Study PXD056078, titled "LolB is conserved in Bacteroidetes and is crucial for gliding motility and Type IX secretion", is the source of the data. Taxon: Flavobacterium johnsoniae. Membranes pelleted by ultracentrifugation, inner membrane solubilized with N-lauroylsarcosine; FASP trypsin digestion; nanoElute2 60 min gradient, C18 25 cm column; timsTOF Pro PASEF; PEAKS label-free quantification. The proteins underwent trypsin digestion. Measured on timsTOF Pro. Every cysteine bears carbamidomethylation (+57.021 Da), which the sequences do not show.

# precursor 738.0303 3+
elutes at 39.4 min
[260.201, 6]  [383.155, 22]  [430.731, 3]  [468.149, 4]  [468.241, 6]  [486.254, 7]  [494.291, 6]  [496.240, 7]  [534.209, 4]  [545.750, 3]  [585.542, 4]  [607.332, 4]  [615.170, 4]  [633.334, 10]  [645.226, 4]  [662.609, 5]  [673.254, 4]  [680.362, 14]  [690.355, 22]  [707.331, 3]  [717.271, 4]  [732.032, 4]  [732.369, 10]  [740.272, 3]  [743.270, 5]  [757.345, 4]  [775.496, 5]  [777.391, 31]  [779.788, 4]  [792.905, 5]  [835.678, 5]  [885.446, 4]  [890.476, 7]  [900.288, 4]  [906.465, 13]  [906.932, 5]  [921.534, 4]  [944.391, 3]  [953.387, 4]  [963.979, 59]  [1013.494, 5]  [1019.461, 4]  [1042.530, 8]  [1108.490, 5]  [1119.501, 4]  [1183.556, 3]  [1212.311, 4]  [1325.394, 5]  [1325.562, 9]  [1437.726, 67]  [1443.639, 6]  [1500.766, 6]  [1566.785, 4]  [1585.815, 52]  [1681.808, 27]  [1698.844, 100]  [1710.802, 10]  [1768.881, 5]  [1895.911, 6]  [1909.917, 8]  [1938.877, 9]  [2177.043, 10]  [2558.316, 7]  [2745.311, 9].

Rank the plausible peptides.
EGVDINFGTNDEKIGEYAIK (confidence 0.99)

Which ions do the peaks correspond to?
260.201 is y2+, 494.291 is y4+, 680.362 is y6+, 921.534 is y8+, 1437.726 is y13+, 792.905 is y14++, 1698.844 is y15+, 906.465 is y16++, 963.979 is y17++, 1013.494 is y18++, 1566.785 is y14-H2O+, 1681.808 is y15-NH3+, 1909.917 is y17-NH3+, 383.155 is b4-H2O+, 496.240 is b5-H2O+, 757.345 is b7-H2O+, 732.032 is prec-H2O+++, 732.369 is prec-NH3+++, 486.254 is internal-DEKI

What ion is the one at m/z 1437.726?
The peak at m/z 1437.726 is y13+: the last 13 residues (GTNDEKIGEYAIK), charge 1+.

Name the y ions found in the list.
y2, y4, y6, y8, y13, y14, y15, y16, y17 and y18.